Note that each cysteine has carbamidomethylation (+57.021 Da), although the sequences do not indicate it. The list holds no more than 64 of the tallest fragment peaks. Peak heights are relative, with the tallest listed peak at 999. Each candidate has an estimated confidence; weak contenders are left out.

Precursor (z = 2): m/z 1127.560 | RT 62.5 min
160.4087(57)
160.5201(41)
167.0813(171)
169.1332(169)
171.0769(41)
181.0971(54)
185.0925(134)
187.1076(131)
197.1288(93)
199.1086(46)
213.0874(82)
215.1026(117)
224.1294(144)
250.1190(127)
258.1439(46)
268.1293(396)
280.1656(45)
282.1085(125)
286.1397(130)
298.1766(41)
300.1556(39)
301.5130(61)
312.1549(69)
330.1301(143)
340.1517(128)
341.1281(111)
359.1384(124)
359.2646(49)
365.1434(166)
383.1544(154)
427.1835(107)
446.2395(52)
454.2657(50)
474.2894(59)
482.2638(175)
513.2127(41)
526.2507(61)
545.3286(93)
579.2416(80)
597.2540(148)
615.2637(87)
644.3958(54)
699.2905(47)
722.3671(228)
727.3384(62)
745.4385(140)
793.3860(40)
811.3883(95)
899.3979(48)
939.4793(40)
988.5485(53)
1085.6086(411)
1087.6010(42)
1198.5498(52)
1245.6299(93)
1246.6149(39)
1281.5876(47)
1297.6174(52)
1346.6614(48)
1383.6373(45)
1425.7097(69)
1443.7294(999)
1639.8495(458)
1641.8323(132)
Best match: DVDPSTPVPTCPGWTVADLVK, 0.99
PTMs: only the fixed ones
Elemental formula: C100H156N24O33S
Calculated mass: 2253.0987 Da
Matched intensity: 74%
Bond coverage: 14 of 20
Order taken from the database: D1-V2, S5-T6, P7-V8, G13-W14, L19-K21
Peak assignments: y13 (1443.7294) | y15 (1639.8495) | y10 (1085.6086) | int(PST-H2O) (268.1293) | y13++ (722.3671) | int(PSTPV) (482.2638) | int(PS-H2O) (167.0813) | int(PV-CO) (169.1332) | b6-H2O (597.2540) | b3 (330.1301) | y7 (745.4385) | int(PS) (185.0925) | a2 (187.1076) | int(PST) (286.1397) | int(PTC) (359.1384) | b2 (215.1026) | int(PTC-H2O) (341.1281) | b4 (427.1835) | b8 (811.3883) | y11 (1245.6299) | y5 (545.3286) | int(PV) (197.1288) | b6 (615.2637) | int(DP) (213.0874) | y13-H2O (1425.7097) | int(VDP) (312.1549) | y4 (474.2894) | y6 (644.3958) | int(TP-H2O) (181.0971) | y9 (988.5485) | y3 (359.2646) | y12 (1346.6614) | int(PTCPGW) (699.2905) | int(TP) (199.1086) | int(TPV-H2O) (280.1656) | int(TPV) (298.1766) | int(PTCPG) (513.2127) | int(ADL) (300.1556)

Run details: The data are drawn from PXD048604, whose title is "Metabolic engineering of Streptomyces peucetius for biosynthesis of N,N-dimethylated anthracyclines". Sample source (organism): Streptomyces peucetius subsp. caesius. Enzyme used for proteolysis: trypsin. Instrument: Q Exactive HF (fragmentation by HCD).